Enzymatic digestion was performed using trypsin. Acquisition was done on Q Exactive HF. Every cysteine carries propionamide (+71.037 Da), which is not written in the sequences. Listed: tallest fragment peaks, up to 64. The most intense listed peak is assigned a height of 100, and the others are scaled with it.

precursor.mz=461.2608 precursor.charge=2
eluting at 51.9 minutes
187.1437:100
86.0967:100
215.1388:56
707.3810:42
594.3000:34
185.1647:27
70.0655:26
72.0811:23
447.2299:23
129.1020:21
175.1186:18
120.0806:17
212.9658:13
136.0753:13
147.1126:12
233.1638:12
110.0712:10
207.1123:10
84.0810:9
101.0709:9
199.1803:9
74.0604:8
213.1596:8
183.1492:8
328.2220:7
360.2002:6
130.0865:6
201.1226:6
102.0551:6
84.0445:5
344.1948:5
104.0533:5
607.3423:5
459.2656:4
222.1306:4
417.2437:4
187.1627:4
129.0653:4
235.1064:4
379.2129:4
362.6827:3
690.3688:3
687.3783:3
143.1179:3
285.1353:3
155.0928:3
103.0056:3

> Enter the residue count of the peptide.
Number of residues: 8.

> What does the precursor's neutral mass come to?
Take the m/z, subtract 1.00728, multiply what remains by 2, and you get 920.507 Da.

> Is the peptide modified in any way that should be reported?
No reportable modification.

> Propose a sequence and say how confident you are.
TLLFSGQR
ID confidence: 0.99

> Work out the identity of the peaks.
175.12 y1 +R, 360.20 y3 +GQ, 447.23 y4 +S, 594.30 y5 +F, 707.38 y6 +L, 215.14 b2 +TL, 328.22 b3 +L, 74.06 a1, 187.14 a2, 207.11 FS-CO internal, 235.11 FS internal, 84.04 imm Q-NH3, 86.10 imm L/I, 101.07 imm Q, 120.08 imm F

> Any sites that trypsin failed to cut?
There are none.

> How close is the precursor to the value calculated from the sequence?
We calculate m/z 461.2613, so the error is -1.0 ppm.

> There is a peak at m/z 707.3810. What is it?
The ion y6 accounts for m/z 707.3810: the last 6 residues (LFSGQR), charge 1+.